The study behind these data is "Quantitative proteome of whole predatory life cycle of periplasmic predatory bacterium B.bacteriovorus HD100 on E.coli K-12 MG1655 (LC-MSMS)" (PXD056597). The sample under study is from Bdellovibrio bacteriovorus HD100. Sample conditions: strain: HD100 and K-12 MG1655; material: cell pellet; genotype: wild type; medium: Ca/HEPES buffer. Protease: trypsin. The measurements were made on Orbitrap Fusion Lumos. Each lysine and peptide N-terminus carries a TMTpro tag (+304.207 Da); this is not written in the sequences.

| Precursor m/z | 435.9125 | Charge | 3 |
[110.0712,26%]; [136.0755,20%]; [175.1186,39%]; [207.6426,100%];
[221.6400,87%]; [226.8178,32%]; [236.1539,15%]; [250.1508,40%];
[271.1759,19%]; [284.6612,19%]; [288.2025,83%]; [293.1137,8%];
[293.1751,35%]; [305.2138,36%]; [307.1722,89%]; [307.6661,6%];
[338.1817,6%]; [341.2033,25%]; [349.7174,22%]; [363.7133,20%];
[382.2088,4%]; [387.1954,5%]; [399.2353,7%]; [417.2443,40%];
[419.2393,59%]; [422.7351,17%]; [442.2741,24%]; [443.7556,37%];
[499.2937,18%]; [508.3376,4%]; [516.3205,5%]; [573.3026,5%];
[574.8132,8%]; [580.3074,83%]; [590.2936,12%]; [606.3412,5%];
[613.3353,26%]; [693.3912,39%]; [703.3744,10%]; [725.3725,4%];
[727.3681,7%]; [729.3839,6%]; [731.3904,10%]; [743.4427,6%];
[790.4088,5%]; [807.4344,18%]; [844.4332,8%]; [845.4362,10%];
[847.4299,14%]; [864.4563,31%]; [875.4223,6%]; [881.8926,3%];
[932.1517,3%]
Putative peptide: HGNLYEIR, 0.99
Theoretical neutral mass: 1304.7162 Da; Bonds covered: 7 of 7; From protein: Putative Phospholipase/Carboxylesterase (Bd1031, Q6MP35); Residues: 257-264; Observed mass: 1304.716 Da; Order taken from the database: none
Fragment assignments: {"y1": 175.1186, "y2": 288.2025, "y3": 417.2443, "y4": 580.3074, "y5": 693.3912, "y6": 807.4344, "y7": 864.4563, "b1": 442.2741, "b1^2+": 221.6400, "b2": 499.2937, "b2^2+": 250.1508, "b3": 613.3353, "b3^2+": 307.1722, "b4^2+": 363.7133, "y2-17": 271.1759, "y3-18": 399.2353, "y6-17": 790.4088, "y7-17": 847.4299, "internal YE": 293.1137, "imm(H)": 110.0712, "imm(Y)": 136.0755, "cleaved tag": 305.2138}